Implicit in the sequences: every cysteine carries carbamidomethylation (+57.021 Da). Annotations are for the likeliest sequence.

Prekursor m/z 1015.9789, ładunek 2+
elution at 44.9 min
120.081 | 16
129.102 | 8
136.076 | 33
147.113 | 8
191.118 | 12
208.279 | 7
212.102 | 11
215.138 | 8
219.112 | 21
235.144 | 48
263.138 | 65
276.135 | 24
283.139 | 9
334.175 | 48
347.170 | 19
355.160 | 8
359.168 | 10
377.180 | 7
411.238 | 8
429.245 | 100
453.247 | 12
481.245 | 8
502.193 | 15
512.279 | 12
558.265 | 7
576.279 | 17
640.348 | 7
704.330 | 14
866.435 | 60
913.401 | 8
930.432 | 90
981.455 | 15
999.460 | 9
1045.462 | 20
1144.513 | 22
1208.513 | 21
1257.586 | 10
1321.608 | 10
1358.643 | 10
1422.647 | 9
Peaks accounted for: y1 +K at 147.113, y4 +PGQ at 429.245, y5 +M(+15.99) at 576.279, y6 +Q at 704.330, y8 +PE at 930.432, y9 +D at 1045.462, y10 +Y at 1208.513, y11 +L at 1321.608, y12 +T at 1422.647, b2 +YV at 263.138, b3 +A at 334.175, b4 +F at 481.245, y1-H2O at 129.102, y5-CH4SO at 512.279, y8-CH4SO at 866.435, y8-NH3 at 913.401, y9-CH4SO at 981.455, a2 at 235.144, a4 at 453.247, int(AF-CO) at 191.118, int(TL) at 215.138, int(AF) at 219.112, int(FQ) at 276.135, int(PGQ) at 283.139, int(AFQ) at 347.170, int(PEQ) at 355.160, int(FQT-H2O) at 359.168, int(FQT) at 377.180, int(PEQM(+15.99)) at 502.193, imm(F) at 120.081, imm(Y) at 136.076
Candidate peptides:
- YVAFQTLYDPEQM(+15.99)PGQK 0.99
Calculated monoisotopic mass: 2029.9455 Da
Share of listed intensity explained: 89%
Backbone bonds with an ion: 12 of 16
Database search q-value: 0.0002
Precursor neutral mass: 2029.943 Da
Residues whose order the peaks leave open: Y1-V2, P10-E11, P14-Q16

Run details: Digestion enzyme: trypsin. Fragmentation: HCD; instrument: Q Exactive.